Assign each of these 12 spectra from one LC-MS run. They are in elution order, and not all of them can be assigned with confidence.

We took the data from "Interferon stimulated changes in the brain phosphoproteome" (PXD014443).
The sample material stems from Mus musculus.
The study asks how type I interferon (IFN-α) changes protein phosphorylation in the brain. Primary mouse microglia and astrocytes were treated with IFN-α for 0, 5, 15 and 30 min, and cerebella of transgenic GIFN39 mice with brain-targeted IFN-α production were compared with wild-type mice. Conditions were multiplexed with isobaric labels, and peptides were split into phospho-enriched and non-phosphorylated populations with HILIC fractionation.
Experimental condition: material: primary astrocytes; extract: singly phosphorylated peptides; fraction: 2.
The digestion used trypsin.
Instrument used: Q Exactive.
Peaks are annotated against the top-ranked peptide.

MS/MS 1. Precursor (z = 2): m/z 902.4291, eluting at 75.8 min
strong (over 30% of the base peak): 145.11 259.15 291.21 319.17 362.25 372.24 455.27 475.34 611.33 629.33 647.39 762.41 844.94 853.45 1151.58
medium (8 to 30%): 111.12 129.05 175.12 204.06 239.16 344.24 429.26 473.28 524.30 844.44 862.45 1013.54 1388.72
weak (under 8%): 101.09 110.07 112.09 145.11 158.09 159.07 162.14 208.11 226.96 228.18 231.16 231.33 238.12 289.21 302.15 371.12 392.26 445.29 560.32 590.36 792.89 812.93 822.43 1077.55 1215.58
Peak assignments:
| m/z | ion |
|---|---|
| 291.21 | y1 |
| 362.25 | y2 |
| 475.34 | y3 |
| 590.36 | y4 |
| 647.39 | y5 |
| 762.41 | y6 |
| 259.15 | b1 |
| 372.24 | b2 |
| 473.28 | b3 |
| 560.32 | b4 |
| 1013.54 | y9-CH4SO |
| 455.27 | b3-H2O |
| 629.33 | b5-H3PO4 |
| 231.16 | a1 |
| 344.24 | a2 |
| 445.29 | a3 |
| 145.11 | tag ion |
Likeliest peptide: (itraq4)-NLTSS(ph)PAM(ox)N(deam)GDLAK(itraq4) 90%
Cleavages seen: 10 of 13 | Taxon: Mus musculus | Residues whose order the peaks leave open: S5-M8

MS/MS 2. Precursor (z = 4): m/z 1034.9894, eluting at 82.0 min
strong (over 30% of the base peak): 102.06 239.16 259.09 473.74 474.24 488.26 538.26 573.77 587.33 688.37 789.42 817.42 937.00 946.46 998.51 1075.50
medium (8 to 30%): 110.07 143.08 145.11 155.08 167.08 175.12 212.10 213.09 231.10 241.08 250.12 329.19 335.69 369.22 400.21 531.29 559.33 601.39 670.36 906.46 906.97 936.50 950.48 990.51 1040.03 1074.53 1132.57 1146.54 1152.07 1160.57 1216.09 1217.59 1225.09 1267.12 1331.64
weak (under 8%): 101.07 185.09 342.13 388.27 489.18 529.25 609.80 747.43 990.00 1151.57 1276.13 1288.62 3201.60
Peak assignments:
| m/z | ion |
|---|---|
| 175.12 | y1 |
| 329.19 | y3 |
| 601.39 | y4 |
| 789.42 | y12++ |
| 906.46 | y14++ |
| 998.51 | y16++ |
| 488.26 | b3 |
| 587.33 | b4 |
| 688.37 | b5 |
| 817.42 | b6 |
| 946.46 | b7 |
| 1075.50 | b8 |
| 1146.54 | b9 |
| 1217.59 | b10 |
| 1288.62 | b11 |
| 990.00 | y16-NH3++ |
| 1040.03 | y17-H3PO4++ |
| 1160.57 | y20-H3PO4++ |
| 670.36 | b5-H2O |
| 559.33 | a4 |
| 143.08 | int AA |
| 155.08 | int GP |
| 167.08 | int PS-H2O |
| 185.09 | int PS |
| 213.09 | int TE-H2O |
| 231.10 | int TE |
| 241.08 | int EE-H2O |
| 259.09 | int EE |
| 489.18 | int TEEE |
| 101.07 | imm. Q |
| 102.06 | imm. E |
| 110.07 | imm. H |
| 145.11 | tag ion |
| 906.97 | y14++ M+1 |
| 990.51 | y16-NH3++ M+1 |
Likeliest peptide: (itraq4)-QSQVTEEEAAAAQTEGPST(ph)PSSFPAQEEHREK(itraq4)PGR with an M+2 precursor 90%
Cleavages seen: 15 of 34 | Taxon: Mus musculus | Residues whose order the peaks leave open: Q1-Q3, A12-T19, P20-S21, S22-F23, P24-E31, P33-G34

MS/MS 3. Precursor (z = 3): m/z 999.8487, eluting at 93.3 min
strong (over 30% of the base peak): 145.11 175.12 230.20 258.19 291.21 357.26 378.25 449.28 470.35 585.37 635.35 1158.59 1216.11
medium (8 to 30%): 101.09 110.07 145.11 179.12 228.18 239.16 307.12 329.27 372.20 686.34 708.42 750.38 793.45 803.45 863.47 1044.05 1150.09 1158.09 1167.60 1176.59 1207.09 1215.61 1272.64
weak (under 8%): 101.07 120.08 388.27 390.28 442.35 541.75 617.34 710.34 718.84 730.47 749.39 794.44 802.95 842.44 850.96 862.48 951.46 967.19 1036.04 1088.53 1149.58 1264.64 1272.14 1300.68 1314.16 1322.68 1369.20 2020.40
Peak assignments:
| m/z | ion |
|---|---|
| 291.21 | y1 |
| 378.25 | y2 |
| 449.28 | y3 |
| 635.35 | y5 |
| 749.39 | y6 |
| 862.48 | y7 |
| 842.44 | y12++ |
| 1207.09 | y20++ |
| 258.19 | b1 |
| 357.26 | b2 |
| 470.35 | b3 |
| 585.37 | b4 |
| 617.34 | y5-H2O |
| 793.45 | y12-H3PO4++ |
| 850.96 | y13-H3PO4++ |
| 1044.05 | y17-H3PO4++ |
| 1158.09 | y20-H3PO4++ |
| 1215.61 | y21-H3PO4++ |
| 1272.14 | y22-H3PO4++ |
| 863.47 | b14-NH3++ |
| 230.20 | a1 |
| 329.27 | a2 |
| 442.35 | a3 |
| 967.19 | prec-H3PO4+++ |
| 145.11 | tag ion |
| 1272.64 | y22-H3PO4++ M+1 |
Likeliest peptide: (itraq4)-LVIN(deam)GGNGTVEDRK(itraq4)PS(ph)ELNGEASK(itraq4) 90%
Cleavages seen: 11 of 23 | Taxon: Mus musculus | Residues whose order the peaks leave open: G5-D12, R13-E17, G20-E21

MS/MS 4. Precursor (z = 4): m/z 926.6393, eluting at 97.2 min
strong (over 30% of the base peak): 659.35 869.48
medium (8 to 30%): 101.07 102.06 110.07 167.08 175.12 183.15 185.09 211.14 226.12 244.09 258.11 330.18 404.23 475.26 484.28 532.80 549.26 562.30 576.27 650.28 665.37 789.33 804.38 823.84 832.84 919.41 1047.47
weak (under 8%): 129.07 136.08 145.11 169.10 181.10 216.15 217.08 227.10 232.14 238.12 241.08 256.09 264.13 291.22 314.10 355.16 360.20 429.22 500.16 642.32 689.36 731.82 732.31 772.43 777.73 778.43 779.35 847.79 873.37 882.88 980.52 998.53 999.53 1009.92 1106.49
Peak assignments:
| m/z | ion |
|---|---|
| 175.12 | y1 |
| 404.23 | y4 |
| 475.26 | y5 |
| 562.30 | y6 |
| 659.35 | y7 |
| 330.18 | y7++ |
| 772.43 | y8 |
| 869.48 | y9 |
| 998.53 | y10 |
| 232.14 | b1 |
| 360.20 | b2 |
| 576.27 | b4 |
| 689.36 | b5 |
| 804.38 | b6 |
| 919.41 | b7 |
| 1047.47 | b8 |
| 650.28 | b10++ |
| 731.82 | b11++ |
| 789.33 | b12++ |
| 642.32 | y7-NH3 |
| 980.52 | y10-H2O |
| 429.22 | b3-H2O |
| 823.84 | b13-H3PO4++ |
| 873.37 | b14-H3PO4++ |
| 1009.92 | b17-H3PO4++ |
| 129.07 | int AG |
| 167.08 | int PS-H2O |
| 183.15 | int PL-CO |
| 185.09 | int PS |
| 211.14 | int PL |
| 217.08 | int SE |
| 227.10 | int EP |
| 244.09 | int DQ |
| 258.11 | int QE |
| 355.16 | int QEP |
| 101.07 | imm. Q |
| 102.06 | imm. E |
| 110.07 | imm. H |
| 136.08 | imm. Y |
| 145.11 | tag ion |
| 999.53 | y10 M+1 |
Likeliest peptide: (itraq4)-SQSELDDQHDYDS(ph)VASDEDTDQEPLPSAGATR with an M+1 precursor 65%; (itraq4)-SQSELDDQHDYDSVAS(ph)DEDTDQEPLPSAGATR with an M+1 precursor 25%; (itraq4)-SQSELDDQHDYDSVASDEDT(ph)DQEPLPSAGATR with an M+1 precursor 5%
Taxon: Mus musculus

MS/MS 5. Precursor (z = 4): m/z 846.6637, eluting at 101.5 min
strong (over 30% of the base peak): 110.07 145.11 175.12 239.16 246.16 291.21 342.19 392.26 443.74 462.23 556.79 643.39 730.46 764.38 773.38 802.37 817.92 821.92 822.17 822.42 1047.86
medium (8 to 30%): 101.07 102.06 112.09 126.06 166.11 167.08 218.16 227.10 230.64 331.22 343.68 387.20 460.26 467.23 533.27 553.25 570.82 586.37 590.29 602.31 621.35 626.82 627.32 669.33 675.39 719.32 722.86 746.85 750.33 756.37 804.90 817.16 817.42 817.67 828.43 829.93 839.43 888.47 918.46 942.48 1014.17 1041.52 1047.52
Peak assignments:
| m/z | ion |
|---|---|
| 175.12 | y1 |
| 331.22 | y2 |
| 166.11 | y2++ |
| 460.26 | y3 |
| 230.64 | y3++ |
| 343.68 | y5++ |
| 773.38 | y6 |
| 387.20 | y6++ |
| 443.74 | y7++ |
| 556.79 | y9++ |
| 246.16 | b1 |
| 462.23 | b3 |
| 533.27 | b4 |
| 590.29 | b5 |
| 802.37 | b7 |
| 602.31 | b9++ |
| 888.47 | b15++ |
| 756.37 | y6-NH3 |
| 626.82 | y11-H3PO4++ |
| 804.90 | y14-H3PO4++ |
| 1041.52 | y19-H3PO4++ |
| 669.33 | b6-H2O |
| 722.86 | b12-H2O++ |
| 829.93 | b14-H2O++ |
| 218.16 | a1 |
| 821.92 | prec-H3PO4++++ |
| 227.10 | int PE |
| 101.07 | imm. Q |
| 102.06 | imm. E |
| 112.09 | imm. R-NH3 |
| 145.11 | tag ion |
| 627.32 | y11-H3PO4++ M+1 |
| 822.17 | prec-H3PO4++++ M+1 |
| 822.42 | prec-H3PO4++++ M+2 |
Likeliest peptide: (itraq4)-TSEAGPDK(itraq4)ETASTLVQEAS(ph)PELSPEERR with an M+1 precursor 90%; (itraq4)-TSEAGPDK(itraq4)ETAS(ph)TLVQEASPELSPEERR with an M+1 precursor 5%
Cleavages seen: 14 of 27 | Taxon: Mus musculus | Residues whose order the peaks leave open: S2-E3, P6-D7, K8-E9, T10-V15, Q16-S19, P20-E21, P24-E25

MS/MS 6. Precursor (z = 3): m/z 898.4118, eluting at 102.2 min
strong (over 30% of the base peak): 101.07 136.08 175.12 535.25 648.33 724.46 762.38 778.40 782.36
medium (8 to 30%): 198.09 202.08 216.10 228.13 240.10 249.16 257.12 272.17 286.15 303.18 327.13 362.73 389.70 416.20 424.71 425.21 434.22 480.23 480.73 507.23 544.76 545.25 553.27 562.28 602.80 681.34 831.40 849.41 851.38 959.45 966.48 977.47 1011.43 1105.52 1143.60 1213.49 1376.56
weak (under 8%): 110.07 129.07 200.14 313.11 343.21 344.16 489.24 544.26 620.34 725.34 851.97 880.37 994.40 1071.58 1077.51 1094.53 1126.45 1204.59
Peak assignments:
| m/z | ion |
|---|---|
| 175.12 | y1 |
| 303.18 | y2 |
| 434.22 | y3 |
| 562.28 | y4 |
| 725.34 | y5 |
| 782.36 | y6 |
| 1011.43 | y8 |
| 1126.45 | y9 |
| 1213.49 | y10 |
| 1376.56 | y11 |
| 535.25 | b4 |
| 648.33 | b5 |
| 762.38 | b6 |
| 849.41 | b7 |
| 977.47 | b8 |
| 1105.52 | b9 |
| 1204.59 | b10 |
| 286.15 | y2-NH3 |
| 544.26 | y4-H2O |
| 545.25 | y4-NH3 |
| 880.37 | y7-NH3 |
| 994.40 | y8-NH3 |
| 831.40 | b7-H2O |
| 959.45 | b8-H2O |
| 620.34 | a5 |
| 198.09 | int SQ-H2O |
| 200.14 | int LN-CO |
| 202.08 | int NS |
| 216.10 | int SQ |
| 228.13 | int LN |
| 257.12 | int QQ |
| 344.16 | int SQQ |
| 101.07 | imm. Q |
| 136.08 | imm. Y |
Likeliest peptide: (itraq4)-TSSDLNSQQVLYSDNN(deam)GYQMQR 99%
Cleavages seen: 17 of 21 | Taxon: Mus musculus | Residues whose order the peaks leave open: T1-D4, N15-N16

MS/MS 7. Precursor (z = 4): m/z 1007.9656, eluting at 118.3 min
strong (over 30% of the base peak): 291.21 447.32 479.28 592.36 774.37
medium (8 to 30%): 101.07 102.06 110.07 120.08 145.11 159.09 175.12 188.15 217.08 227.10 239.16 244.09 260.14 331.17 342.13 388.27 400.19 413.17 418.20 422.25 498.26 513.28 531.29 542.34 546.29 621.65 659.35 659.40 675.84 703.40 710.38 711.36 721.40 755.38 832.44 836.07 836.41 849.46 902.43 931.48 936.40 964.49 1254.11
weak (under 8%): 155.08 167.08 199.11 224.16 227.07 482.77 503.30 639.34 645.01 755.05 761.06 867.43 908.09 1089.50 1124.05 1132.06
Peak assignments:
| m/z | ion |
|---|---|
| 291.21 | y1 |
| 422.25 | y2 |
| 479.28 | y3 |
| 592.36 | y4 |
| 721.40 | y5 |
| 849.46 | y6 |
| 964.49 | y7 |
| 260.14 | b1 |
| 331.17 | b2 |
| 418.20 | b3 |
| 531.29 | b4 |
| 659.35 | b5 |
| 774.37 | b6 |
| 1089.50 | b8 |
| 902.43 | b21+++ |
| 703.40 | y5-H2O |
| 832.44 | y6-NH3 |
| 400.19 | b3-H2O |
| 513.28 | b4-H2O |
| 931.48 | b14-H3PO4++ |
| 1132.06 | b18-H3PO4++ |
| 503.30 | a4 |
| 217.08 | int DT |
| 244.09 | int QD |
| 101.07 | imm. Q |
| 102.06 | imm. E |
| 120.08 | imm. F |
| 159.09 | imm. W |
| 145.11 | tag ion |
Likeliest peptide: (itraq4)-DASLQDWEFGK(itraq4)RAS(ph)VSTNQDTDENDQELGMK(itraq4) with an M+2 precursor 45%; (itraq4)-DASLQDWEFGK(itraq4)RAS(ph)VSTNQDTDEN(deam)DQELGMK(itraq4) with an M+1 precursor 15%; (itraq4)-DASLQDWEFGK(itraq4)RAS(ph)VSTN(deam)QDTDENDQELGMK(itraq4) with an M+1 precursor 10%; (itraq4)-DASLQDWEFGK(itraq4)RASVS(ph)TNQDTDENDQELGMK(itraq4) with an M+2 precursor 10%
Taxon: Mus musculus

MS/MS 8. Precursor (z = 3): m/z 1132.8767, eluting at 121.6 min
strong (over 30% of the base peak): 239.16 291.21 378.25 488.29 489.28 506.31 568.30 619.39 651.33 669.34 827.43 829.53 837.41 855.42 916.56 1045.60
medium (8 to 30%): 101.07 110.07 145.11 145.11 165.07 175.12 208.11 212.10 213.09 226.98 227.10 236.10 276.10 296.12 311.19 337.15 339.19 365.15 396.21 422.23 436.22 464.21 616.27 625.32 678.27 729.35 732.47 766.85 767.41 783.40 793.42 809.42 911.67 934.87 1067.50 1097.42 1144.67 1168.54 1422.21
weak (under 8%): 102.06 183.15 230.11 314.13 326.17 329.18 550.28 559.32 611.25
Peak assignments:
| m/z | ion |
|---|---|
| 291.21 | y1 |
| 378.25 | y2 |
| 506.31 | y3 |
| 619.39 | y4 |
| 732.47 | y5 |
| 829.53 | y6 |
| 916.56 | y7 |
| 1045.60 | y8 |
| 1144.67 | y9 |
| 339.19 | b2 |
| 568.30 | b4 |
| 669.34 | b5 |
| 855.42 | b6 |
| 1067.50 | b8 |
| 1168.54 | b9 |
| 488.29 | y3-H2O |
| 489.28 | y3-NH3 |
| 422.23 | b3-H2O |
| 550.28 | b4-H2O |
| 651.33 | b5-H2O |
| 326.17 | b5-H2O++ |
| 837.41 | b6-H2O |
| 311.19 | a2 |
| 827.43 | a6 |
| 212.10 | int TQ-H2O |
| 213.09 | int PD |
| 227.10 | int PE |
| 230.11 | int TQ |
| 276.10 | int M(ox)Q |
| 296.12 | int PDT-H2O |
| 314.13 | int PDT |
| 329.18 | int TQV |
| 101.07 | imm. Q |
| 102.06 | imm. E |
| 110.07 | imm. H |
| 145.11 | tag ion |
Likeliest peptide: (itraq4)-GHTQTWPDTSS(ph)PEVM(ox)QTQVESPLLQSK(itraq4) with an M+1 precursor 70%; (itraq4)-GHTQTWPDTS(ph)SPEVM(ox)QTQVESPLLQSK(itraq4) with an M+1 precursor 20%; (itraq4)-GHTQTWPDTSSPEVM(ox)QT(ph)QVESPLLQSK(itraq4) with an M+1 precursor 5%
Taxon: Mus musculus

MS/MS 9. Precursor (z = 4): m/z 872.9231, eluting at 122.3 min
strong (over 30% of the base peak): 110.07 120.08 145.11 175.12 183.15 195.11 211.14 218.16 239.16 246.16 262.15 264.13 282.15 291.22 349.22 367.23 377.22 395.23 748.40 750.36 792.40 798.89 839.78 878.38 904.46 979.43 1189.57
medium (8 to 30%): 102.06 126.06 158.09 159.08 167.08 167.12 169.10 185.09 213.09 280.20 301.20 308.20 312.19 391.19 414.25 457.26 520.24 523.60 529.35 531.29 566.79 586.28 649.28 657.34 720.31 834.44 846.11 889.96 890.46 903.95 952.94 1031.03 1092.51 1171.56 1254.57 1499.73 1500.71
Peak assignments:
| m/z | ion |
|---|---|
| 175.12 | y1 |
| 262.15 | y2 |
| 391.19 | y3 |
| 520.24 | y4 |
| 649.28 | y5 |
| 720.31 | y6 |
| 878.38 | y8 |
| 979.43 | y9 |
| 1092.51 | y10 |
| 1189.57 | y11 |
| 792.40 | y15++ |
| 246.16 | b1 |
| 414.25 | b3 |
| 952.94 | b17++ |
| 158.09 | y1-NH3 |
| 1171.56 | y11-H2O |
| 586.28 | y11-H2O++ |
| 657.34 | b6-H3PO4 |
| 1499.73 | b14-H3PO4 |
| 750.36 | b14-H3PO4++ |
| 798.89 | b15-H3PO4++ |
| 903.95 | b17-H3PO4++ |
| 218.16 | a1 |
| 159.08 | int TG |
| 167.08 | int PS-H2O |
| 167.12 | int PP-CO |
| 169.10 | int PA |
| 183.15 | int PL-CO |
| 185.09 | int PS |
| 195.11 | int PP |
| 211.14 | int PL |
| 264.13 | int SPP-H2O |
| 282.15 | int SPP |
| 308.20 | int PPL |
| 312.19 | int PLT |
| 395.23 | int SPPL |
| 102.06 | imm. E |
| 145.11 | tag ion |
| 904.46 | b17-H3PO4++ M+1 |
Likeliest peptide: (itraq4)-TPAS(ph)SSETARPSNSPPLPPSLPLTGTAEEESR with an M+1 precursor 60%; (itraq4)-TPASS(ph)SETARPSNSPPLPPSLPLTGTAEEESR with an M+1 precursor 25%; (itraq4)-TPASSS(ph)ETARPSNSPPLPPSLPLTGTAEEESR with an M+1 precursor 10%
Taxon: Mus musculus

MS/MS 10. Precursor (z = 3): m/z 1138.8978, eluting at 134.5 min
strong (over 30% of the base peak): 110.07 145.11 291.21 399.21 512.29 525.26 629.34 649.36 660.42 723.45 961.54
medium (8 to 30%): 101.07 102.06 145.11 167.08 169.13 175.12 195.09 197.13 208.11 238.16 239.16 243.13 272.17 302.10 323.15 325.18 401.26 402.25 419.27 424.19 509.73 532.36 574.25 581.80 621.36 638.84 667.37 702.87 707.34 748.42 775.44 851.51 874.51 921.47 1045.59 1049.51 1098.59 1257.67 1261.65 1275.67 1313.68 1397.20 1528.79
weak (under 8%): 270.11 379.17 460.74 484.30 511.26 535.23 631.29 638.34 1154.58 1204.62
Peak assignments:
| m/z | ion |
|---|---|
| 291.21 | y1 |
| 419.27 | y2 |
| 532.36 | y3 |
| 660.42 | y4 |
| 775.44 | y5 |
| 874.51 | y6 |
| 961.54 | y7 |
| 1098.59 | y8 |
| 1313.68 | y10 |
| 509.73 | b8++ |
| 574.25 | b9++ |
| 401.26 | y2-H2O |
| 402.25 | y2-NH3 |
| 399.21 | b3-H3PO4 |
| 512.29 | b4-H3PO4 |
| 649.36 | b5-H3PO4 |
| 325.18 | b5-H3PO4++ |
| 748.42 | b6-H3PO4 |
| 460.74 | b8-H3PO4++ |
| 1049.51 | b9-H3PO4 |
| 525.26 | b9-H3PO4++ |
| 581.80 | b10-H3PO4++ |
| 1275.67 | b11-H3PO4 |
| 638.34 | b11-H3PO4++ |
| 702.87 | b12-H3PO4++ |
| 243.13 | int EI |
| 302.10 | int GDE |
| 101.07 | imm. Q |
| 102.06 | imm. E |
| 110.07 | imm. H |
| 145.11 | tag ion |
| 638.84 | b11-H3PO4++ M+1 |
Likeliest peptide: (itraq4)-QGS(ph)LHVGDEILEIN(deam)GTNVTNHSVDQLQK(itraq4) 60%; (itraq4)-QGS(ph)LHVGDEILEINGTNVTNHSVDQLQK(itraq4) with an M+1 precursor 20%; (itraq4)-QGS(ph)LHVGDEILEINGTN(deam)VTNHSVDQLQK(itraq4) 10%
Taxon: Mus musculus

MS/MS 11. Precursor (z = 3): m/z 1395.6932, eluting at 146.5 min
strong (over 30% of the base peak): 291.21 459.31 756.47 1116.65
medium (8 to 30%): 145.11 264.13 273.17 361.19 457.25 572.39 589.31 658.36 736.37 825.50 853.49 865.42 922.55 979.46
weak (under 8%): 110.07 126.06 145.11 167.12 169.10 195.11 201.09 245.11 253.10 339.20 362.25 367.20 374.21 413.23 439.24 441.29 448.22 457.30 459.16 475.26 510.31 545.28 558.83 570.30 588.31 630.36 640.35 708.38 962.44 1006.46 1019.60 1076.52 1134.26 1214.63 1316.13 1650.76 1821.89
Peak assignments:
| m/z | ion |
|---|---|
| 291.21 | y1 |
| 362.25 | y2 |
| 459.31 | y3 |
| 572.39 | y4 |
| 756.47 | y6 |
| 1214.63 | y10 |
| 273.17 | b1 |
| 374.21 | b2 |
| 475.26 | b3 |
| 589.31 | b4 |
| 736.37 | b5 |
| 865.42 | b6 |
| 979.46 | b7 |
| 1076.52 | b8 |
| 441.29 | y3-H2O |
| 825.50 | y7-H3PO4 |
| 922.55 | y8-H3PO4 |
| 1019.60 | y9-H3PO4 |
| 510.31 | y9-H3PO4++ |
| 1116.65 | y10-H3PO4 |
| 558.83 | y10-H3PO4++ |
| 457.25 | b3-H2O |
| 962.44 | b7-NH3 |
| 708.38 | a5 |
| 167.12 | int PP-CO |
| 169.10 | int AP |
| 195.11 | int PP |
| 201.09 | int AE |
| 339.20 | int AVAP |
| 459.16 | int PPPS(ph) |
| 145.11 | tag ion |
Likeliest peptide: (itraq4)-QTTNFENPIYAEMDTEQK(itraq4)EAVAVAPPPS(ph)PSLPAK(itraq4) with an M+2 precursor 90%; (itraq4)-QTTNFENPIYAEMDTEQ(deam)K(itraq4)EAVAVAPPPS(ph)PSLPAK(itraq4) with an M+1 precursor 5%
Cleavages seen: 14 of 33 | Taxon: Mus musculus | Residues whose order the peaks leave open: I9-A24, P25-S28, P29-S30

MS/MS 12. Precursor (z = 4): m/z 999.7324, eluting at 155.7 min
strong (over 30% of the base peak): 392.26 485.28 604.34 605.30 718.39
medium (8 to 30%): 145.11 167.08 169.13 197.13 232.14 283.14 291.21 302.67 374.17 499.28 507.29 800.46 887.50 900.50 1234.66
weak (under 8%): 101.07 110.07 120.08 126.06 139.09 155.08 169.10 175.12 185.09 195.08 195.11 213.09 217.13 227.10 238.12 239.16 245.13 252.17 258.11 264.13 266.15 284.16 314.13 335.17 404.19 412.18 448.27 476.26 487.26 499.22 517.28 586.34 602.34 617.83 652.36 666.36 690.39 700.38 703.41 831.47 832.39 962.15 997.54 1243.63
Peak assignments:
| m/z | ion |
|---|---|
| 291.21 | y1 |
| 392.26 | y2 |
| 507.29 | y3 |
| 604.34 | y4 |
| 302.67 | y4++ |
| 703.41 | y5 |
| 800.46 | y6 |
| 887.50 | y7 |
| 232.14 | b1 |
| 476.26 | b3 |
| 605.30 | b4 |
| 718.39 | b5 |
| 831.47 | b6 |
| 586.34 | y4-H2O |
| 700.38 | b5-H2O |
| 900.50 | b7-H3PO4 |
| 997.54 | b8-H3PO4 |
| 448.27 | a3 |
| 690.39 | a5 |
| 155.08 | int PG |
| 167.08 | int PS-H2O |
| 169.10 | int PA |
| 169.13 | int VP-CO |
| 185.09 | int PS |
| 195.11 | int PP |
| 197.13 | int VP |
| 213.09 | int PD |
| 217.13 | int PF-CO |
| 227.10 | int PE |
| 245.13 | int PF |
| 258.11 | int QE |
| 266.15 | int PPA |
| 283.14 | int PGQ |
| 284.16 | int VPS |
| 314.13 | int ESP |
| 374.17 | int PFE |
| 412.18 | int PGQE |
| 487.26 | int PFEI |
| 499.22 | int PGQES |
| 101.07 | imm. Q |
| 120.08 | imm. F |
| 145.11 | tag ion |
Likeliest peptide: (itraq4)-SPFEIIS(ph)PPAS(ph)PPEM(ox)TGQRVPSAPGQESPVPDTK(itraq4) with an M+1 precursor 60%; (itraq4)-SPFEIIS(ph)PPASPPEM(ox)TGQRVPS(ph)APGQESPVPDTK(itraq4) with an M+1 precursor 15%; (itraq4)-SPFEIIS(ph)PPASPPEM(ox)T(ph)GQRVPSAPGQESPVPDTK(itraq4) with an M+1 precursor 5%